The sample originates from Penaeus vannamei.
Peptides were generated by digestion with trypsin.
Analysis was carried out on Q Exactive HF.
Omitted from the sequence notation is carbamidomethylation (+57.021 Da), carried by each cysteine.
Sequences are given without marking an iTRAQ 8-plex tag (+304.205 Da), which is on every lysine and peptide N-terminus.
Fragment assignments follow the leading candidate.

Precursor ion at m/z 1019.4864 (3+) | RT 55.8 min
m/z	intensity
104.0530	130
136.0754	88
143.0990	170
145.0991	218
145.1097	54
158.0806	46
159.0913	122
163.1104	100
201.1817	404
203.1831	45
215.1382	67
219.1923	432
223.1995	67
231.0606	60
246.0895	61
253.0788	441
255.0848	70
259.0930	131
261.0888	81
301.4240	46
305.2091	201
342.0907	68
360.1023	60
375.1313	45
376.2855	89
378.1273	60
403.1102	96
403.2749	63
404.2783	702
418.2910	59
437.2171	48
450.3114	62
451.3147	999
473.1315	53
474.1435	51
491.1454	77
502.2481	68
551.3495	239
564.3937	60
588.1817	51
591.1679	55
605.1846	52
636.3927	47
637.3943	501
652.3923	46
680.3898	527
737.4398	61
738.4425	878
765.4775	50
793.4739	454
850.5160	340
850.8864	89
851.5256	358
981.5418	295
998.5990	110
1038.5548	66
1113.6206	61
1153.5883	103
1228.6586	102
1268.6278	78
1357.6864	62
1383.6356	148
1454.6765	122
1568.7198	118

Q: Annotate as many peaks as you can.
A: 451.3147: y1, 738.4425: y3, 404.2783: b1, 680.3898: b3, 637.3943: y2, 793.4739: b4, 851.5256: y4, 981.5418: b6, 551.3495: b2, 305.2091: intact tag, 1383.6356: b10, 104.0530: M immonium, 1454.6765: b11, 159.0913: W immonium, 1568.7198: b12, 998.5990: y5, 1153.5883: b8, 1228.6586: y7, 403.1102: int(GDDD), 376.2855: a1, 261.0888: int(ME), 1268.6278: b9, 491.1454: int(MEDD), 342.0907: int(EDD-18), 215.1382: int(IT), 1038.5548: b7, 1357.6864: y8, 246.0895: int(NM), 1113.6206: y6, 360.1023: int(EDD), 231.0606: int(DD), 378.1273: int(DDF), 765.4775: a4, 652.3923: a3, 375.1313: int(NME)

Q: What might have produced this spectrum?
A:
  VFELGMGDDDANMEDDFITWK [almost certain, 99%]

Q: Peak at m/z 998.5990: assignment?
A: Identity of m/z 998.5990: y5 - the last 5 residues (FITWK), charge 1+.

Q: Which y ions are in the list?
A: y1, y2, y3, y4, y5, y6, y7 and y8.

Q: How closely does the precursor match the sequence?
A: The m/z calculates to 1019.4874, so the error is -1.0 ppm.